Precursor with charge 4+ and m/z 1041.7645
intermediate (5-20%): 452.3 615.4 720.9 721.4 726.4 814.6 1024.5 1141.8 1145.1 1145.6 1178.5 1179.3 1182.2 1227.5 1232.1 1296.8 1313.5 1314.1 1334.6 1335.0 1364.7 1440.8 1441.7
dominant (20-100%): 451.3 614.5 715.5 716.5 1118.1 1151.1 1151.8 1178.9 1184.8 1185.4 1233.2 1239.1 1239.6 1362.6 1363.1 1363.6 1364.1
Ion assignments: y1 +K[TMTpro] 451.3, y2 +Y 614.5, y3 +T 715.5, y4 +V 814.6, y10 1440.8, y10++ 720.9, y30+++ 1184.8, b20++ 1024.5, b25++ 1313.5, b26++ +V 1363.1, y1 M+1 452.3, y2 M+1 615.4, y3 M+1 716.5, y10 M+1 1441.7
Call: GHGFITPADGGPDIFLHISDVEGEYVPVEGDEVTYK[TMTpro] 0.90
PTMs: a TMTpro tag on K36
Chemical formula: C183[13C]7H280N42[15N]2O61
Mass error: -1.1 ppm
Backbone bonds with an ion: 8 of 35
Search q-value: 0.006
Protein match: Calcium-regulated heat-stable protein 1 (CARHSP1, Q9Y2V2)
Neutral mass: 4163.029 Da
Stretches of unproven order: G1-T6, P7-D20, V21-Y25, P27-E32

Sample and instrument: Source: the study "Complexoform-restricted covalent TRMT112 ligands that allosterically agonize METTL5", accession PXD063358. The biological source of the sample is Homo sapiens. Experimental condition: strain: Ramos; material: cells; extract: streptavidin enrichment of probe-labelled proteins (protein-directed ABPP); method: TMT multiplex, MS3, Orbitrap; multiplexed conditions: DMSO or competitors FWG-1A, FWG-1B, FWG-2A, FWG-2B (50 µM, 3 h) followed by alkyne probes FWG-3A, FWG-3B, FWG-4A, FWG-4B (10 µM, 1 h); fraction: 06. Proteolysis: trypsin. The fragmentation method was CID. Fragment tolerance: 0.5 m/z.